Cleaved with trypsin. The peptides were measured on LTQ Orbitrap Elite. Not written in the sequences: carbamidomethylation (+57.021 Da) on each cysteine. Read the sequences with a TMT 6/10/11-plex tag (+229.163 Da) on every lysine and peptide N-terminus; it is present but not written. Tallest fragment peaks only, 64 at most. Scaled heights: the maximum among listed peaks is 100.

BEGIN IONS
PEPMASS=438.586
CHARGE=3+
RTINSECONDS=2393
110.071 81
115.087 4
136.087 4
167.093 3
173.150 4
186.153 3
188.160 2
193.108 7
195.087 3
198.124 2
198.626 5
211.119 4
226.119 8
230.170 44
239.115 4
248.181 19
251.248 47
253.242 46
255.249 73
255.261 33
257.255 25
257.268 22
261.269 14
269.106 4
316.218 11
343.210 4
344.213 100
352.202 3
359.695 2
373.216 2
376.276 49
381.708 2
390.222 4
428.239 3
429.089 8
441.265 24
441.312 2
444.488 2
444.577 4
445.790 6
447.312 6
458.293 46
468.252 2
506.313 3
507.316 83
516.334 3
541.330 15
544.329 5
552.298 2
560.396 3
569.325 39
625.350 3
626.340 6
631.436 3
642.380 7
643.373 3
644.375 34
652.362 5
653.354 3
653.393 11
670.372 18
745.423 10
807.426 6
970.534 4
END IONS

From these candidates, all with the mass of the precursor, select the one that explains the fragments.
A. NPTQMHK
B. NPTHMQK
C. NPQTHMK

C; NPQTHMK.

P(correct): 0.99
Fragment annotation: 344.213 -> b1 | 507.316 -> y2 | 110.071 -> immonium H | 376.276 -> y1 | 230.170 -> cleaved tag | 569.325 -> b3 | 644.375 -> y3 | 441.265 -> b2 | 670.372 -> b4 | 541.330 -> a3 | 316.218 -> a1 | 745.423 -> y4 | 226.119 -> internal-PQ | 642.380 -> a4 | 807.426 -> b5 | 652.362 -> b4-H2O | 970.534 -> y6 | 239.115 -> internal-TH | 269.106 -> internal-HM | 211.119 -> internal-TH-CO | 428.239 -> y5-H2O(2+) | 373.216 -> y4(2+) | 552.298 -> b3-NH3 | 198.124 -> internal-PQ-CO